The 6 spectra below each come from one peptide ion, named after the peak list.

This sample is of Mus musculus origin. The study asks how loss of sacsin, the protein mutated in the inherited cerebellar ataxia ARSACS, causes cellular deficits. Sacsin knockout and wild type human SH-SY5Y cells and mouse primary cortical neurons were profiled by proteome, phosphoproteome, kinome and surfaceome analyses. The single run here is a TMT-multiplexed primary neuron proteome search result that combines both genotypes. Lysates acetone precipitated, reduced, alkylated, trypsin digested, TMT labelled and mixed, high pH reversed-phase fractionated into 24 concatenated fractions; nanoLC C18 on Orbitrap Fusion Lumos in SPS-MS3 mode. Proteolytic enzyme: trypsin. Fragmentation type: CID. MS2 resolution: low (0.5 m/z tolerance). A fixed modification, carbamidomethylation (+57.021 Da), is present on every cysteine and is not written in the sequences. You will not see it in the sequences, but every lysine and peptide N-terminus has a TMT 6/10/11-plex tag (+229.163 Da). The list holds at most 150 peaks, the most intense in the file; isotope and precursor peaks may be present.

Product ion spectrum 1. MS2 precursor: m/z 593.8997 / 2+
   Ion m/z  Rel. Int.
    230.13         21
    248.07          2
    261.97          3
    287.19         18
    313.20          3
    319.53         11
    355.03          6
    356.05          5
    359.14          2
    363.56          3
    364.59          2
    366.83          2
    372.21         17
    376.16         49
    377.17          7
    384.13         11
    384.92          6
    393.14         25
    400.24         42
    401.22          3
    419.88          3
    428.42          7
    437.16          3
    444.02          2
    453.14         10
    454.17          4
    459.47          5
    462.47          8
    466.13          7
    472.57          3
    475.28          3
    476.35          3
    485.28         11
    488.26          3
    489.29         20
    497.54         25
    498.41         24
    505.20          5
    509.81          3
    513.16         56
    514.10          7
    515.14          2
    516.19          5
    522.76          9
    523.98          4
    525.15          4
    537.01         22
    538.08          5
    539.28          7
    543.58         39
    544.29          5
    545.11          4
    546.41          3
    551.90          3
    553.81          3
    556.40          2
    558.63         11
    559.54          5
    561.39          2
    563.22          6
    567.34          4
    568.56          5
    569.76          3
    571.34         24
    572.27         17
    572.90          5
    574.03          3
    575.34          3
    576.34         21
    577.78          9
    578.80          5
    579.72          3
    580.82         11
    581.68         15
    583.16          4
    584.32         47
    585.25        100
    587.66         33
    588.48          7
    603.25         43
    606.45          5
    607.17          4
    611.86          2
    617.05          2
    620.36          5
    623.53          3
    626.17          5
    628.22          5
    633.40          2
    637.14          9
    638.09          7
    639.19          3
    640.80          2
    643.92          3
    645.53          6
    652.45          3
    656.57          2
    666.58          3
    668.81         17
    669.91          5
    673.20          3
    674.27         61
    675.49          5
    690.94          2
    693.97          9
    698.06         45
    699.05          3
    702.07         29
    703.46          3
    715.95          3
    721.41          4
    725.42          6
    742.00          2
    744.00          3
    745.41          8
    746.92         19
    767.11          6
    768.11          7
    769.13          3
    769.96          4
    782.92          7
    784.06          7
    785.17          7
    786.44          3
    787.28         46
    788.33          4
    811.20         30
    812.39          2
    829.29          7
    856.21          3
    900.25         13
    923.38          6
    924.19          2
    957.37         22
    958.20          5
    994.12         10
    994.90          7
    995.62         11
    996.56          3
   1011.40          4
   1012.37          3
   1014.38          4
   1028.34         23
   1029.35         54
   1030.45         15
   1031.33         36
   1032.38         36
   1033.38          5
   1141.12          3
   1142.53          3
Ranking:
* GLLANLK (confidence 98%)
Modified residues: only the fixed ones
Explained intensity: 32%
Bond coverage: 6 of 6
Annotated peaks: y4 674.27, b3 513.16, y1 376.16, b4 584.32, y5 787.28, b5 698.06, y3 603.25, b2 400.24, b6 811.20, y2 489.29, b1 287.19, a2 372.21, y6 900.25, a3 485.28, b3 M+1 514.10, y1 M+1 377.17, y5 M+1 788.33, b2 M+1 401.22, b5 M+1 699.05, b6 M+1 812.39

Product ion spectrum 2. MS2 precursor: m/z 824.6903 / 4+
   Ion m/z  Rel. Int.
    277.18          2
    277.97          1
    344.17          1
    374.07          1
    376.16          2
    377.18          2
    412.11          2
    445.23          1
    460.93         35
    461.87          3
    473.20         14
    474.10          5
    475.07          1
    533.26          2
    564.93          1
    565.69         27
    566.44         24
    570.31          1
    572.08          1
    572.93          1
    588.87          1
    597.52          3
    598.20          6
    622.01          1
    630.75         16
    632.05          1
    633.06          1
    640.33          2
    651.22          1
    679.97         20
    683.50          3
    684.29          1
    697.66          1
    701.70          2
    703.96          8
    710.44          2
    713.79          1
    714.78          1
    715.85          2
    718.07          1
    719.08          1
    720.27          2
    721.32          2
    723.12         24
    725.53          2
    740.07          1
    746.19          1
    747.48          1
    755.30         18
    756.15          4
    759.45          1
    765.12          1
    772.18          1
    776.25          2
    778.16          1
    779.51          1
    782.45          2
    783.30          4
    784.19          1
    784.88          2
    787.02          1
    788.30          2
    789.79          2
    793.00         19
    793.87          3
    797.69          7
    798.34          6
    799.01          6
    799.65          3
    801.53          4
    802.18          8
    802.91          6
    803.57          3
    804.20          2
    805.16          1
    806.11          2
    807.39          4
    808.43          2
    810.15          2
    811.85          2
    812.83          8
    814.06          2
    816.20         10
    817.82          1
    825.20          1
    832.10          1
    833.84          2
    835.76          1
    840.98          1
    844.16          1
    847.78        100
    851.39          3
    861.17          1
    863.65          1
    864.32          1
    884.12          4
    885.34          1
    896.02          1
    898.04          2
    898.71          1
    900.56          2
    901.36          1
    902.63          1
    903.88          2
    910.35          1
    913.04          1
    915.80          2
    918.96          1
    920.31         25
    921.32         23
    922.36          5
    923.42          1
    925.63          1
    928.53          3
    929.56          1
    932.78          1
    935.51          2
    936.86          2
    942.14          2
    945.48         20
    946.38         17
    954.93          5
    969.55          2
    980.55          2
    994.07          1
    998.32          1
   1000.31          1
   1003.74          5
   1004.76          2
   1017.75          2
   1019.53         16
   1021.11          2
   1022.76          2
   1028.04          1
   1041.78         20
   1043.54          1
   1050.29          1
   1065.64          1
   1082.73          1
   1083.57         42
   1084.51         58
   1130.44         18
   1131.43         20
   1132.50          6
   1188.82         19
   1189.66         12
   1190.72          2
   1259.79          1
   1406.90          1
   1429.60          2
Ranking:
* YAQDEHLITFFVPVFEPLPPQYFIR (confidence 90%)
Modified residues: only the fixed ones
Explained intensity: 37%
Bond coverage: 7 of 24
Protein's organism: Mus musculus
Annotated peaks: b12++ 847.78, b16++ 1083.57, y7++ 460.93, y7 920.31, b14++ or a6 945.48, y13-H2O++ 793.00, b18++ 1188.82, y9 1130.44, b15++ 1019.53, y11++ 703.96, y13++ 802.18, y4 598.20, y14++ 851.39

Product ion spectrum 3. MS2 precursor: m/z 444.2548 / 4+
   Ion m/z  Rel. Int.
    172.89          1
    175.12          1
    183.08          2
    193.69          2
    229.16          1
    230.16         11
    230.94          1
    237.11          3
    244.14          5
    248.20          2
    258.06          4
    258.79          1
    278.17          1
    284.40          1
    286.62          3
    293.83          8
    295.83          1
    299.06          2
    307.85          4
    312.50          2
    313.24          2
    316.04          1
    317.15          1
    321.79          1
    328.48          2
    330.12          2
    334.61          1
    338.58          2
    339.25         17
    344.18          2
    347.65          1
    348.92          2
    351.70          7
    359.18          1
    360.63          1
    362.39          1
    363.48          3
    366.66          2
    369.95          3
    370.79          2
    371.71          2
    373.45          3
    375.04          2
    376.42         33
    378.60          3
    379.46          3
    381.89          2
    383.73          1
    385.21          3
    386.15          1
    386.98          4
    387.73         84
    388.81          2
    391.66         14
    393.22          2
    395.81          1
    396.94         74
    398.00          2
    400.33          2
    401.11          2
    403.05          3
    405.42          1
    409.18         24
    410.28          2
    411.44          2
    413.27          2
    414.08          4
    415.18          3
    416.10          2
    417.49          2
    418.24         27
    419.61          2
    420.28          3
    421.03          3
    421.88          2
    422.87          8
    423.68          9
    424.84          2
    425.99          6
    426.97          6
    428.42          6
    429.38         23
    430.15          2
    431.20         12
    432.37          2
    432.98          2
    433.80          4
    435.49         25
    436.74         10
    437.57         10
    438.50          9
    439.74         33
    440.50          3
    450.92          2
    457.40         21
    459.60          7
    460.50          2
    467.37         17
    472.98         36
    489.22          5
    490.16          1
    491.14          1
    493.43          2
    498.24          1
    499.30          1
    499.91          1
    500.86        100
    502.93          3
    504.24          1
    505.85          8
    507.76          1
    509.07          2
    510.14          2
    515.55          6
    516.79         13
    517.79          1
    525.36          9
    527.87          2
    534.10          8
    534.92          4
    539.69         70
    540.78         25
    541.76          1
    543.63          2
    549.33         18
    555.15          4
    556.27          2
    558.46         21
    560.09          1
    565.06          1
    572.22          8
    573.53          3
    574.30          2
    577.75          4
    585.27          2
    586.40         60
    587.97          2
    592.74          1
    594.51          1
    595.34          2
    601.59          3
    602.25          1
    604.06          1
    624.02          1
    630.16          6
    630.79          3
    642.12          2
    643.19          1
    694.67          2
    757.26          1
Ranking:
* REGSDSGNRPIK (confidence 99%)
Modified residues: only the fixed ones
Explained intensity: 43%
Bond coverage: 6 of 11
Protein's organism: Mus musculus
Annotated peaks: y7++ 500.86, b5++ 387.73, b9+++ 396.94, y3 586.40, prec-H2O++++ 439.74, y1 376.42, y6++ 457.40, y8++ 558.46, y8-H2O++ 549.33, b8++ 516.79, b6++ 431.20, y3++ 293.83

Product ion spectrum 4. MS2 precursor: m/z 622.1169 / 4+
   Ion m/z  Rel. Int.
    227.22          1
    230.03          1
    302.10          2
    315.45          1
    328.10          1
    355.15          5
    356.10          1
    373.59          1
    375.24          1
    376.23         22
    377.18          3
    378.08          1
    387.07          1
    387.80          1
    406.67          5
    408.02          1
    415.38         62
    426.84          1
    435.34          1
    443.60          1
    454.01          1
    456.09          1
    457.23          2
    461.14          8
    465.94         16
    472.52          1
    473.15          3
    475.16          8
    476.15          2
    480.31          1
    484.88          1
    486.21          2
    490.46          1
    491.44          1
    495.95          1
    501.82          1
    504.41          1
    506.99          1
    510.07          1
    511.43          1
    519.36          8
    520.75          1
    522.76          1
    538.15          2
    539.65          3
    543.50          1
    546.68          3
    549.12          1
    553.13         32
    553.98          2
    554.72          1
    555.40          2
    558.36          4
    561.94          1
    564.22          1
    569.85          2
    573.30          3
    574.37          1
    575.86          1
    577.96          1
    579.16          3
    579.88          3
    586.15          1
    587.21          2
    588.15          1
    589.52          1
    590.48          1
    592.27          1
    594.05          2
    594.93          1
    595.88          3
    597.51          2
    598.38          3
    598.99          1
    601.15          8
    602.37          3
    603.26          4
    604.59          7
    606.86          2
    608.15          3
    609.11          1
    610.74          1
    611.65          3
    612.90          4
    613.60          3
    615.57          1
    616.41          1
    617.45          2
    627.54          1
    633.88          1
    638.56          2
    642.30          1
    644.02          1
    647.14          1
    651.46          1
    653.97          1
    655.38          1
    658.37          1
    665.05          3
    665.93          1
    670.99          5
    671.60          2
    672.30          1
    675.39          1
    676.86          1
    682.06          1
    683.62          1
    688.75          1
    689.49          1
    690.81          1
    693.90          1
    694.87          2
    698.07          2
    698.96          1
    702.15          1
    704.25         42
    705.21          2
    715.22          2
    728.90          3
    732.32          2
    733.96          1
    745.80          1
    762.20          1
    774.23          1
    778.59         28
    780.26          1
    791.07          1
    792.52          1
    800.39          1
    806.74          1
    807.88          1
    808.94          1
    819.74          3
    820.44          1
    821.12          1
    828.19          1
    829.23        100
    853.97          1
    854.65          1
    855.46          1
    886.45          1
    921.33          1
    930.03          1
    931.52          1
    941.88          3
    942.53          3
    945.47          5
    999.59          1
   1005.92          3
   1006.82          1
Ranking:
* WKPVGMADLVTPEQVK (confidence 99%)
Modified residues: only the fixed ones
Explained intensity: 48%
Bond coverage: 7 of 15
Protein's organism: Mus musculus
Annotated peaks: y5 829.23, y5++ 415.38, b10++ 778.59, y1 376.23, y6++ 465.94, y2 475.16, y3 603.26, b14++ 1005.92, y1 M+1 377.18, b9++ 728.90, b13++ 941.88, y10++ 665.05, y3++ 302.10, y2 M+1 476.15

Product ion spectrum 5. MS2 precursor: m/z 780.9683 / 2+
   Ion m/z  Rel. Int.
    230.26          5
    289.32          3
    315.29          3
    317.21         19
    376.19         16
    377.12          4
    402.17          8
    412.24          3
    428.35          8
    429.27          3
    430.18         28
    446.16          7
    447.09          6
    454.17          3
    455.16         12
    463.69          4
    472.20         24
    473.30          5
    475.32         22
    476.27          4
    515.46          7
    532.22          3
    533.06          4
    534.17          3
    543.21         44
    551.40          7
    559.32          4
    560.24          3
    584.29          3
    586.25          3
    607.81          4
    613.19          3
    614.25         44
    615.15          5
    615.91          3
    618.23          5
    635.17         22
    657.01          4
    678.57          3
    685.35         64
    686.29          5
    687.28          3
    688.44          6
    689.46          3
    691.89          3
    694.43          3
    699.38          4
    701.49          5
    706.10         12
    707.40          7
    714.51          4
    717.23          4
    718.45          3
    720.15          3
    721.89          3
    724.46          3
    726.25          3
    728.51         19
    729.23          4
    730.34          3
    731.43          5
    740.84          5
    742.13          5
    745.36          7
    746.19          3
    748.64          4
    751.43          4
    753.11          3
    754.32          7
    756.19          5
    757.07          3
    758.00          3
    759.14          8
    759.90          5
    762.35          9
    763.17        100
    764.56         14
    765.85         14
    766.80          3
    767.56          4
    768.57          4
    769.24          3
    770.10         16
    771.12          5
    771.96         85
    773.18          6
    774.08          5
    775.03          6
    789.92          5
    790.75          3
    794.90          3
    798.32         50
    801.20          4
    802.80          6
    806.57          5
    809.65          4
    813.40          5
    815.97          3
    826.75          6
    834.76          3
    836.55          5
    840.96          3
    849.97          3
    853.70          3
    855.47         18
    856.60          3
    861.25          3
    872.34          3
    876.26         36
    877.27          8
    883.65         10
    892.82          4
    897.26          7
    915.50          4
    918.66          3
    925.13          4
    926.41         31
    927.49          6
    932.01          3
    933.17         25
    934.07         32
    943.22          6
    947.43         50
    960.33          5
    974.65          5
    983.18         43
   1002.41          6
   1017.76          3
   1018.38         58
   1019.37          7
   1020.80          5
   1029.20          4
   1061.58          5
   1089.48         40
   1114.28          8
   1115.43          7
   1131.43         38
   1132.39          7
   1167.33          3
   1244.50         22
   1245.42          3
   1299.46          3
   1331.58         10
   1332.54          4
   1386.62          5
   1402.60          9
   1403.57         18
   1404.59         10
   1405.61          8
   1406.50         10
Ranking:
* SILAAIGAYPLSR (confidence 99%)
Modified residues: only the fixed ones
Explained intensity: 55%
Bond coverage: 10 of 12
Protein's organism: Mus musculus
Annotated peaks: y7 763.17, prec-H2O++ 771.96, b5 685.35, y10 1018.38, y9 947.43, b6 798.32, b3 543.21, b4 614.25, b9 1089.48, y11 1131.43, y8 876.26, b8 926.41, b2 430.18, y4 472.20, y5 635.17, y12 1244.50, b1 317.21, b7 855.47, y4-NH3 455.16, y6 706.10, a2 402.17, y8 M+1 877.27, y10 M+1 1019.37, y11 M+1 1132.39, b8 M+1 927.49, y4 M+1 473.30, b5 M+1 686.29, b12 1386.62, b4 M+1 615.15, b7 M+1 856.60, y12 M+1 1245.42, a4 586.25

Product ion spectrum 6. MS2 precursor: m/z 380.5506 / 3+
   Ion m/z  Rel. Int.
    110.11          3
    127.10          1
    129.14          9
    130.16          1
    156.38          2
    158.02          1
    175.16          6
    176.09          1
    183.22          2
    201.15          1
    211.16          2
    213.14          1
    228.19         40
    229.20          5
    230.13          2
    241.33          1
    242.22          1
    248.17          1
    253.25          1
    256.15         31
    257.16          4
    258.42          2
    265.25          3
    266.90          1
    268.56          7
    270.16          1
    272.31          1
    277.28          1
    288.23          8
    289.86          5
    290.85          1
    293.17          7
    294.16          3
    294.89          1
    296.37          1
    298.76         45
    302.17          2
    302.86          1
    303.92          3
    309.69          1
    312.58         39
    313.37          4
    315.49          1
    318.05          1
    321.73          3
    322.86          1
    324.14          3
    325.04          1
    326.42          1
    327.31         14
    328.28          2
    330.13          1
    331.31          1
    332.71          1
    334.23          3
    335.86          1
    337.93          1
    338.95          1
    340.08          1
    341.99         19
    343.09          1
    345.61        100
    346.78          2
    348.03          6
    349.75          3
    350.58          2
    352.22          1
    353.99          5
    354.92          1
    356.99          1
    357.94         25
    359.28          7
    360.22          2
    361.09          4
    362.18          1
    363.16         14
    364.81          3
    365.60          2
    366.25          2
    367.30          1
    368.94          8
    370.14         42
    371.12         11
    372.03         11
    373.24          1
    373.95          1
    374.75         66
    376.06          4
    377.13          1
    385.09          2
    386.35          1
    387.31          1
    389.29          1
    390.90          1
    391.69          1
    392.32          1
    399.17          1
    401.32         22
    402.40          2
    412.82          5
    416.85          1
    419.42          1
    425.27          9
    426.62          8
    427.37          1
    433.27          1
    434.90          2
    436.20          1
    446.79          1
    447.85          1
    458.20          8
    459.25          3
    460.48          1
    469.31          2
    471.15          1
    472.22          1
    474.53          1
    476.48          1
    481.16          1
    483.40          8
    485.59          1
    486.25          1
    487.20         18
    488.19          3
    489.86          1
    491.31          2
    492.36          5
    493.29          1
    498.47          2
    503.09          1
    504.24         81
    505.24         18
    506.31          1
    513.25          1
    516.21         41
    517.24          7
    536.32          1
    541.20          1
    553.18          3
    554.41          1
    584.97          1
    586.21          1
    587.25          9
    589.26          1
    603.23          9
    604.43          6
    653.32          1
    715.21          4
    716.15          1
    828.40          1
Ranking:
* QEHDIIR (confidence 98%)
Modified residues: only the fixed ones
Explained intensity: 33%
Bond coverage: 6 of 6
Protein's organism: Mus musculus
Annotated peaks: prec-H2O+++ 374.75, b4++ 370.14, y4 516.21, b3++ 312.58, b1 357.94, y3 401.32, b2 487.20, y5++ 327.31, b6++ 483.40, b5++ 426.62, y2 288.23, y4 M+1 517.24, y1 175.16, b2 M+1 488.19, Imm-H 110.11, y3 M+1 402.40